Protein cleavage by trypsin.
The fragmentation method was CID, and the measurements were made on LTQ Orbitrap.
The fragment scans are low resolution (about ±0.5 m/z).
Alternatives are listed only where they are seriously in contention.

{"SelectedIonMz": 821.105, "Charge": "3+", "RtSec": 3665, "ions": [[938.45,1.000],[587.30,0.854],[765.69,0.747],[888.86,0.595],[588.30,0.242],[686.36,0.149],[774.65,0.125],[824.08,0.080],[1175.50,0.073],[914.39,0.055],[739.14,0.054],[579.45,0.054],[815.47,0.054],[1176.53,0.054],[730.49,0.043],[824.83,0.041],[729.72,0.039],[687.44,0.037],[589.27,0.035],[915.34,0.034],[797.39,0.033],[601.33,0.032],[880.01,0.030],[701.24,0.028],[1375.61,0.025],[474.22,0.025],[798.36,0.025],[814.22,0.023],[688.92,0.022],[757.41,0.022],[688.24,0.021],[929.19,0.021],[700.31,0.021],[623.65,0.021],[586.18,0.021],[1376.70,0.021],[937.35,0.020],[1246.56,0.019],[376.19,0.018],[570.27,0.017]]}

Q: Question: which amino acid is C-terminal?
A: Residue: lysine (K).

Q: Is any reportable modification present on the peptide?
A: Yes, record a TMT 6/10/11-plex tag on the N-terminus and a TMT 6/10/11-plex tag on K18.

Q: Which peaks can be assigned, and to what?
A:
| m/z | ion |
|---|---|
| 376.19 | y1 |
| 587.30 | y3 |
| 686.36 | y4 |
| 914.39 | y6 |
| 474.22 | b2 |
| 700.31 | b4 |
| 814.22 | b5 |
| 1175.50 | b8 |
| 1246.56 | b9 |
| 1375.61 | b10 |
| 774.65 | b12²⁺ |
| 824.08 | b13²⁺ |
| 888.86 | b14²⁺ |
| 938.45 | b15²⁺ |
| 765.69 | b12-H2O²⁺ |
| 588.30 | y3 13C |
| 687.44 | y4 13C |
| 915.34 | y6 13C |
| 1176.53 | b8 13C |
| 1376.70 | b10 13C |

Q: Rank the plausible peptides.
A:
#1 [TMT6plex]-LMPENPTYAETAVEVPNK[TMT6plex] (confidence 0.99)

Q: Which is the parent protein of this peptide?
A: E3 ubiquitin-protein ligase listerin (LTN1, O94822), residues 1519 to 1536.

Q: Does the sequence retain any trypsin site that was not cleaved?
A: Missed sites: 0.